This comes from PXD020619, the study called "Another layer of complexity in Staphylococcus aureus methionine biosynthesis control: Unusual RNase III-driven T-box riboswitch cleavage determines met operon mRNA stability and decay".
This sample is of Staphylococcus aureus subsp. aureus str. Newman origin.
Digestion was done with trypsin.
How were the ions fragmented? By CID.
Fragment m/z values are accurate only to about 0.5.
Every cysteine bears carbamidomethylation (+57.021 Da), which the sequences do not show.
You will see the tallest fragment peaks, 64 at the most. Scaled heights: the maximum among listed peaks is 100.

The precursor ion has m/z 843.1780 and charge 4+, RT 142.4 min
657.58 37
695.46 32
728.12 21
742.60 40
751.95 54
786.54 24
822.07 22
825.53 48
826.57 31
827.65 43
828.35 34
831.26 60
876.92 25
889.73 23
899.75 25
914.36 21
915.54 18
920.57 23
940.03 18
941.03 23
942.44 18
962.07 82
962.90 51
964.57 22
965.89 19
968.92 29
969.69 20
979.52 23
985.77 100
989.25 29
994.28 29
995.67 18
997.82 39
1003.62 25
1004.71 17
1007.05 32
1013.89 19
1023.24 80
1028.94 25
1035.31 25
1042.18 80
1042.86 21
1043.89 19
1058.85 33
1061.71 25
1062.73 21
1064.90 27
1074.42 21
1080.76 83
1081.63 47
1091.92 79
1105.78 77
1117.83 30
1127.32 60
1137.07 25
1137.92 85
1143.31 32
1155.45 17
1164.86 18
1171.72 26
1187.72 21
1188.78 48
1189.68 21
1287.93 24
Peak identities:
mz,ion
742.60,y6
1003.62,y8 +NF
1188.78,y10 +AN
985.77,b16++
657.58,b16+++
1042.18,b17++ +I
1091.92,b18++ +V
751.95,y19+++ or b19+++
1127.32,y19++ or b19++
1004.71,y8 isotope
1189.68,y10 isotope
First choice: IK(+8)DIYESMEEIADK(+8)CQIVANNFETIIMK(+8) (prob. 0.70) / another sequence or form (prob. 0.30)
Observed mass: 3368.683 Da